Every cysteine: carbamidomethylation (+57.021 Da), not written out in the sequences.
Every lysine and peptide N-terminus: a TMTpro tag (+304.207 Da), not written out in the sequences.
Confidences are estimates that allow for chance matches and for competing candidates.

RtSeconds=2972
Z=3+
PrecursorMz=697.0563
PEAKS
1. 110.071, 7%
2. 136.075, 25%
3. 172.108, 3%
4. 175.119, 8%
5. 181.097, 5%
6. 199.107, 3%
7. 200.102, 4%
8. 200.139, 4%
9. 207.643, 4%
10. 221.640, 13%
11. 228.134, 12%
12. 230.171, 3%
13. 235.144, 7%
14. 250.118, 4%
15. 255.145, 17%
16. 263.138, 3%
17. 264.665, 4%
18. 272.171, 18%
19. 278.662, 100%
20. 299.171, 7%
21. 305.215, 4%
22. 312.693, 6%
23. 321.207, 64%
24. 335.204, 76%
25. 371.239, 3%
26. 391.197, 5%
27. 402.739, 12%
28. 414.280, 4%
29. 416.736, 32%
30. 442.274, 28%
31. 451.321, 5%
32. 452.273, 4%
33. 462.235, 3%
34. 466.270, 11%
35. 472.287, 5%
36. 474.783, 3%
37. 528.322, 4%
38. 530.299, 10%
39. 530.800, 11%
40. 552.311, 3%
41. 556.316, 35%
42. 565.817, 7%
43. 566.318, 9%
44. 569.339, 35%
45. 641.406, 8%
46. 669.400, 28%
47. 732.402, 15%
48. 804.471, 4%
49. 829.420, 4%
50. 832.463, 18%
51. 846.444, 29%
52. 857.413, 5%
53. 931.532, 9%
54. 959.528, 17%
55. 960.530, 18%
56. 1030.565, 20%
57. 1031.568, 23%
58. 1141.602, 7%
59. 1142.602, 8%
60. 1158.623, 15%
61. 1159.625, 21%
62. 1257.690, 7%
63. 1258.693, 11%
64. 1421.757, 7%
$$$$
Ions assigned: 175.119 y1 +R; 272.171 y2 +P; 371.239 y3 +V; 472.287 y4 +T; 569.339 y5 +P; 732.402 y6 +Y; 846.444 y7 +N; 959.528 y8 +I; 1030.565 y9 +A; 1158.623 y10 +Q; 1257.690 y11 +V; 442.274 b1 +H; 221.640 b1^2+; 556.316 b2 +N; 278.662 b2^2+; 669.400 b3 +I; 335.204 b3^2+; 832.463 b4 +Y; 416.736 b4^2+; 931.532 b5 +V; 466.270 b5^2+; 530.299 b6^2+ +Q; 565.817 b7^2+ +A; 255.145 y2-NH3; 228.134 y4-NH3^2+; 552.311 y5-NH3; 829.420 y7-NH3; 1141.602 y10-NH3; 414.280 a1; 528.322 a2; 641.406 a3; 804.471 a4; 172.108 int QA-CO; 181.097 int PT-H2O; 199.107 int PT; 200.102 int QA; 235.144 int YV-CO; 263.138 int YV; 299.171 int VQA; 391.197 int NIY; 462.235 int YVQA; 110.071 H immonium; 136.075 Y immonium; 305.215 tag ion; 530.800 b6^2+ isotope; 566.318 b7^2+ isotope; 960.530 y8 isotope; 1031.568 y9 isotope; 1142.602 y10-NH3 isotope; 1159.625 y10 isotope
Best match: HNIYVQAINYPTVPR (prob. 0.99)
Elemental formula: C90[13C]7H150N24[15N]2O25
Calculated mass: 2088.1441 Da
Bond coverage: 14 of 14
Source protein: 5-aminolevulinate synthase, non-specific, mitochondrial (ALAS1, P13196)
Residues: 551-565
Species: Homo sapiens
Order taken from the database: none

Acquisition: Sampled organism(s): Homo sapiens. The sample: material: cells. Protease: trypsin. The method of fragmentation was HCD.